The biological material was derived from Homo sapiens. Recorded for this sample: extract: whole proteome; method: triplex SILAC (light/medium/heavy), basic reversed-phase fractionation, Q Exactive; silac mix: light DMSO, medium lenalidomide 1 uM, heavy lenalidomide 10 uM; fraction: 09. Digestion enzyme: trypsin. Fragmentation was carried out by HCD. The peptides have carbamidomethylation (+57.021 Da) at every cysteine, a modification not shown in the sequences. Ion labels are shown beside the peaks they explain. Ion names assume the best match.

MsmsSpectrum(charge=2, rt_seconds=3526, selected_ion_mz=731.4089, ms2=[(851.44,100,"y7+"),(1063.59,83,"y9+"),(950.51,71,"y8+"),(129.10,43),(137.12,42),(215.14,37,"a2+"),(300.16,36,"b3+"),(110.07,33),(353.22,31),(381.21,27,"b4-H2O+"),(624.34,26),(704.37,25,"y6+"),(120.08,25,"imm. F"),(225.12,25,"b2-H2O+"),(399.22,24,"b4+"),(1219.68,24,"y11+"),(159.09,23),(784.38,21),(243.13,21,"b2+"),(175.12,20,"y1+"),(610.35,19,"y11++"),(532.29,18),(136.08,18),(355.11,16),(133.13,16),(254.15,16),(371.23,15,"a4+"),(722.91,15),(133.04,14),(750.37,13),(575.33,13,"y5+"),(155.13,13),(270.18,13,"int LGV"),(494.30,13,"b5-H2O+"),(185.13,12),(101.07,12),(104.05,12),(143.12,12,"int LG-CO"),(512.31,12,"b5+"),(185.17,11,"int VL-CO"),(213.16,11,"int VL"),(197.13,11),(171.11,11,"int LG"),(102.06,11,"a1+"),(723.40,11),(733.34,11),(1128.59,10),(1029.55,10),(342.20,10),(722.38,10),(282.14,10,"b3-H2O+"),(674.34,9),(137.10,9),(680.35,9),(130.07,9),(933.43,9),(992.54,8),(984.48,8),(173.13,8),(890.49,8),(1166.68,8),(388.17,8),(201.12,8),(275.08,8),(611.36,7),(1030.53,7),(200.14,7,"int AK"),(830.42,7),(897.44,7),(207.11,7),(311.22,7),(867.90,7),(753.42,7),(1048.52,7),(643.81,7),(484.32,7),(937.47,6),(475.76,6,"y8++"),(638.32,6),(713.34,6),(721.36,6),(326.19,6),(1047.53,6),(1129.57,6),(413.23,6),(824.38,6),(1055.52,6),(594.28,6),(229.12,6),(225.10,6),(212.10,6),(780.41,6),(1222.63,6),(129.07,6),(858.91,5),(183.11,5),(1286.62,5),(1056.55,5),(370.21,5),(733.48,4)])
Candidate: ELGVLVFENSAKR (0.99)
Chemical formula: C65H108N18O20
Monoisotopic mass: 1460.7987 Da
Share of listed intensity explained: 46%
Source protein: General transcription factor IIH subunit 4 (GTF2H4, Q92759)
Neutral mass: 1460.803 Da
Residues whose order the peaks leave open: E1-L2, N9-K12